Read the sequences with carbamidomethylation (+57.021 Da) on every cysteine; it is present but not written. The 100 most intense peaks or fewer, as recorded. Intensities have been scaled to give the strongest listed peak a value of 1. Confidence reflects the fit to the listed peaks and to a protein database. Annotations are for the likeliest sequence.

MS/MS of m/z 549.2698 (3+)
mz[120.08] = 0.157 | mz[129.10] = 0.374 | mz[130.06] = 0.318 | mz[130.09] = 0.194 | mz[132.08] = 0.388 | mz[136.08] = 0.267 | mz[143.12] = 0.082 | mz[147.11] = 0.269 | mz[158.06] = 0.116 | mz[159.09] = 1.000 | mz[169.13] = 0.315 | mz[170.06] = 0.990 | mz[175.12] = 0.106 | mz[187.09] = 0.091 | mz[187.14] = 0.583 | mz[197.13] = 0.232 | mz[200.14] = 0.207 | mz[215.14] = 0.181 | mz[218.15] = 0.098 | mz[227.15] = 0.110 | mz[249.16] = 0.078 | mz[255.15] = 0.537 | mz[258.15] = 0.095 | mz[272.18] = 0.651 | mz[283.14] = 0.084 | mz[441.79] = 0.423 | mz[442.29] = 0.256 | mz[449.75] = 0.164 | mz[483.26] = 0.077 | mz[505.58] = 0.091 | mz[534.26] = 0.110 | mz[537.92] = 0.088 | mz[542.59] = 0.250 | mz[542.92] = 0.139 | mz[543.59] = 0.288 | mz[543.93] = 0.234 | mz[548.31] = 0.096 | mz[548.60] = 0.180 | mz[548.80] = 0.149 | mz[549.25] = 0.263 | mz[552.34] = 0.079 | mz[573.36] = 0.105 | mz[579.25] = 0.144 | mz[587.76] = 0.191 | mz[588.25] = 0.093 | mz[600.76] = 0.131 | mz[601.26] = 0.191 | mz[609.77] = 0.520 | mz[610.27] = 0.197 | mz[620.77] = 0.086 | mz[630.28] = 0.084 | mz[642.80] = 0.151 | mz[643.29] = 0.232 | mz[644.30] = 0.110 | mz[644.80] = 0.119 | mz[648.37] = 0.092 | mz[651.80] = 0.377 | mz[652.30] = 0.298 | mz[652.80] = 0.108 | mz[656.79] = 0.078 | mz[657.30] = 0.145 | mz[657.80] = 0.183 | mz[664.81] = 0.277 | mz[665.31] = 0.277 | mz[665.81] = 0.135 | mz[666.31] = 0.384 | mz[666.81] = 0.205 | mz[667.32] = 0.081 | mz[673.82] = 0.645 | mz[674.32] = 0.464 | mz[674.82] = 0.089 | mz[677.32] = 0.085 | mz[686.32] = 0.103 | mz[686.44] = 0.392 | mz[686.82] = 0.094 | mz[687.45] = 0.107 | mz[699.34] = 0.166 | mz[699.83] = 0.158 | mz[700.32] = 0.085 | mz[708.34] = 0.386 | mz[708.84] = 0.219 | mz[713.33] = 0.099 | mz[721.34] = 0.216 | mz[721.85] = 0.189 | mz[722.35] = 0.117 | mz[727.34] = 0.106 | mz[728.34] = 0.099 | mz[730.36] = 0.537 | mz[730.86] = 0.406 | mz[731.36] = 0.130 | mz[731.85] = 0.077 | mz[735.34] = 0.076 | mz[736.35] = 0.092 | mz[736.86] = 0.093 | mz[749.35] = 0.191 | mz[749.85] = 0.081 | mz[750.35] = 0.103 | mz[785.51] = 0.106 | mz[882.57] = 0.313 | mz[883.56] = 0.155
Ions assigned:
mz,ion
120.08,imm(F)
129.10,y1-H2O
130.09,y1-NH3
147.11,y1
159.09,imm(W)
258.15,y2-NH3
272.18,a2
543.59,parent-NH3+++
543.93,parent-NH3+++ isotope
664.81,y12-H2O++
665.31,y12-NH3++
665.81,y12-NH3++ isotope
673.82,y12++
674.32,y12++ isotope
674.82,y12++ 2nd isotope
721.85,y13-NH3++
730.36,y13++
730.86,y13++ isotope
731.36,y13++ 2nd isotope
731.85,y13++ 3rd isotope
Best hit: WLGGTLTNFETIQK and a potassium ion in place of a proton (+37.956 Da), position not fixed by the fragments
Confidence: possible
Observed mass: 1644.788 Da

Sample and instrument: The sample was sourced from Bacillus atrophaeus ATCC 9372. Cleaved with trypsin. Measurements were performed with Q Exactive HF as the instrument.